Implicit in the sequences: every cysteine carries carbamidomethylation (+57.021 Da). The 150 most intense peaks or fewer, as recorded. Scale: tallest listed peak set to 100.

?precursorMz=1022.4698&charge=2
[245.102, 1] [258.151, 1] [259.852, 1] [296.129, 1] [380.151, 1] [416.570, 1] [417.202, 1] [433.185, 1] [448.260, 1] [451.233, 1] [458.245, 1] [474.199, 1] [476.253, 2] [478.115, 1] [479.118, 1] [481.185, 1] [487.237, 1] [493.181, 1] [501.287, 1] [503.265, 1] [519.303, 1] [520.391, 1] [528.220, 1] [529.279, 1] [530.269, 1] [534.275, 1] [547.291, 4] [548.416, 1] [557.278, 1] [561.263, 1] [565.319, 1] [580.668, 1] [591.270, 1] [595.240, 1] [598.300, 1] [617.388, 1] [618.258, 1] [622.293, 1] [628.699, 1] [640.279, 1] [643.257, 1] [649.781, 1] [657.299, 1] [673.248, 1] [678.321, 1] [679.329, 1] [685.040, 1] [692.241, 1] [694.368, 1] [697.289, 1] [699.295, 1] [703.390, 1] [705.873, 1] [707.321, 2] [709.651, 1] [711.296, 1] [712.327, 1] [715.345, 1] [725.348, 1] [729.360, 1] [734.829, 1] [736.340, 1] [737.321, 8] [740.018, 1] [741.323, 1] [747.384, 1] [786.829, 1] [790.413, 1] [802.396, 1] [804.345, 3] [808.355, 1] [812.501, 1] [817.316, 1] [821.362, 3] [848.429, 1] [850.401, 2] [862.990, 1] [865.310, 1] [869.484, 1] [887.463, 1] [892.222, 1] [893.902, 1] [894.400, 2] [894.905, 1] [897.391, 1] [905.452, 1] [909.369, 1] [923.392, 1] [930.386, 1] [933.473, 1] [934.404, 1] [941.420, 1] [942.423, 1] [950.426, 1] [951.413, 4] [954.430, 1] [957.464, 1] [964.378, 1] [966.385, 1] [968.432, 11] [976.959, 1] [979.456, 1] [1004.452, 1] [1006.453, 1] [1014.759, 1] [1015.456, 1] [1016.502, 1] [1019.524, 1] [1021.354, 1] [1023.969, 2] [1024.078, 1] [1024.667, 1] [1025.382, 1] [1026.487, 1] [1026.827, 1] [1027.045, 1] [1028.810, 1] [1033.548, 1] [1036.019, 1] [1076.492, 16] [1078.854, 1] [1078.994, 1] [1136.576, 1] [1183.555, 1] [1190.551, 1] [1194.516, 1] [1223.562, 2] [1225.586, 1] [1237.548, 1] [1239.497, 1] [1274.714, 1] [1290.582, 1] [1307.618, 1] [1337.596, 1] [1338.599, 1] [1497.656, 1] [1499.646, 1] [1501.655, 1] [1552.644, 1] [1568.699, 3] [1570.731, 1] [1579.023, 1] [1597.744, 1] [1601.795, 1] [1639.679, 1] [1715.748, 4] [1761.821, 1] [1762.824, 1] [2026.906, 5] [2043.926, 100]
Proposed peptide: SGLAFACNFPEIDCSDIK
Probability correct: 99%
Chemical formula: C88H134N22O30S2 | Bond coverage: 12 of 17
Fragment ions:
y5 622.293
y6 737.321
y7 850.401
y8 979.456
y9 1076.492
y10 1223.562
y11 1337.596
y12 1497.656
y13 1568.699
y14 1715.748
y15^2 893.902
y16^2 950.426
b3 258.151
b5 476.253
b6 547.291
b7 707.321
b8 821.362
b9 968.432
b11 1194.516
b12 1307.618
y16-H2O^2 941.420
b5-H2O 458.245
b6-H2O 529.279
b8-NH3 804.345
b9-NH3 951.413
b12-NH3 1290.582
a5 448.260
a7 679.329
p 2043.926
y11 iso1 1338.599

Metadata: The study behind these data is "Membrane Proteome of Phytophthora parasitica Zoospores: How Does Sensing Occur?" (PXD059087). Species of origin: Phytophthora nicotianae. The sample: material: zoospore flagella membrane fraction; time: zoospore stage; medium: V8 liquid medium, then 2% water agar for 7 days, zoospores released in water; extract: membrane-enriched (Mem-PER), SDS-PAGE gel band in-gel tryptic digest. Proteolysis was carried out with trypsin. Mass spectrometer used: timsTOF Pro.